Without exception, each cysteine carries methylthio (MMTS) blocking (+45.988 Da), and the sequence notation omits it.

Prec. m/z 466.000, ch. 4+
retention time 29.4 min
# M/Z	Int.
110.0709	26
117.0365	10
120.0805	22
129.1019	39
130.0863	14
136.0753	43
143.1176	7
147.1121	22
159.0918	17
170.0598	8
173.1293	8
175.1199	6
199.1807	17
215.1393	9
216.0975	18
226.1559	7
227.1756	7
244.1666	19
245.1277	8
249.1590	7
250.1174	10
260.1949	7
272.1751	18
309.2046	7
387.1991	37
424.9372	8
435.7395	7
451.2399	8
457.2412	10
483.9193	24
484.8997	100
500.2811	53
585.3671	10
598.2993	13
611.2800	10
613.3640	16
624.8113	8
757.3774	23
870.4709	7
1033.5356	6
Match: RTEIITNYLSDHSAIK (near certain)
Calculated mass: 1859.9741 Da
Explained intensity: 46%
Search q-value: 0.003
From protein: LINE-1 retrotransposable element ORF2 protein (O00370)
Position in protein: 219-234
Neutral mass: 1859.971 Da
Stretches of unproven order: R1-E3, T6-N7, S10-A14
Assigned peaks: imm H at 110.0709 | y1-H2O at 129.1019 | y1-NH3 at 130.0863 | imm Y at 136.0753 | y1 at 147.1121 | y2 at 260.1949 | b3 at 387.1991 | y8++ at 435.7395 | b4 at 500.2811 | a5 at 585.3671 | b5 at 613.3640 | y11++ at 624.8113 | y7 at 757.3774 | y8 at 870.4709 | y9 at 1033.5356

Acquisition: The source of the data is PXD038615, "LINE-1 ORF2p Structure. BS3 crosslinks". The biological material was derived from Homo sapiens. The sample: material: purified full-length ORF2p protein; treatment: BS3 cross-linker. Peptides were produced with trypsin as the protease. Fragment spectra were generated by HCD and measured on Orbitrap Exploris 480.